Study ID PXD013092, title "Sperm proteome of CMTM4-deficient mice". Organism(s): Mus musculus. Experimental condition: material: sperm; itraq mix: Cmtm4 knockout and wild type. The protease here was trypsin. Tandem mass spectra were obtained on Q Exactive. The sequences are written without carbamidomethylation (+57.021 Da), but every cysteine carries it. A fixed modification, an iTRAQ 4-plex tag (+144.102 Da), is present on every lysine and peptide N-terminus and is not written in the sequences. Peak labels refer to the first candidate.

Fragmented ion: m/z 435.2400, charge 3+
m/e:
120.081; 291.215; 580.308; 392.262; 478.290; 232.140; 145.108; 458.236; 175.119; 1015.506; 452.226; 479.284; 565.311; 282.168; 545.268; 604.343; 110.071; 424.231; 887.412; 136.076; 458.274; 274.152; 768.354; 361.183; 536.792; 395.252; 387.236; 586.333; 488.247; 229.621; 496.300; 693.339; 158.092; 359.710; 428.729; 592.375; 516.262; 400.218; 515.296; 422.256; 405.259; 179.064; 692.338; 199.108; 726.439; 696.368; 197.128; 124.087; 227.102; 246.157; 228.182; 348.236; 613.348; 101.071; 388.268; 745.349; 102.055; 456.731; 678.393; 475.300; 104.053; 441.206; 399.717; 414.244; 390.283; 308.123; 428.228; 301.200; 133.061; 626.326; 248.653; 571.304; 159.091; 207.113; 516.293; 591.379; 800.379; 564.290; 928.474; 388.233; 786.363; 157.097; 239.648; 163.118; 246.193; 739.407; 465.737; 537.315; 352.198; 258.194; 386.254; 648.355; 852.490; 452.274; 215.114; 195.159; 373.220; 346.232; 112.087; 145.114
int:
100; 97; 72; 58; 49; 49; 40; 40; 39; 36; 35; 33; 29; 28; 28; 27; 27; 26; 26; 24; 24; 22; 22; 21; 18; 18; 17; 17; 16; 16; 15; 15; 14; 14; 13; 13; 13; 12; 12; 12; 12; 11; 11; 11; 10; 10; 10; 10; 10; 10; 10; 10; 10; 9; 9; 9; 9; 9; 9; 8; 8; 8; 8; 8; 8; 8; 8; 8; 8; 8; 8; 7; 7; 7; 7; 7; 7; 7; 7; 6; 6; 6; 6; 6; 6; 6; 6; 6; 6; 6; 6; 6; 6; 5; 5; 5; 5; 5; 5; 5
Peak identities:
291.22 y1 +K
392.26 y2 +T
626.33 y4 +PD[+21.9819]
739.41 y5 +L
852.49 y6 +L
536.79 y8(2+) +GY
232.14 b1 +S
452.23 b3 +GY
565.31 b4 +L
678.39 b5 +L
424.23 a3
537.32 a4
136.08 Imm-Y
145.11 tag ion
What it could be:
1. SGYLLPDTK with a sodium ion in place of a proton (+21.982 Da) (unlocalised) - 0.90
Protein: Endoplasmin (Hsp90b1, P08113) | Residues: 725-733 | Measured neutral mass: 1302.698 Da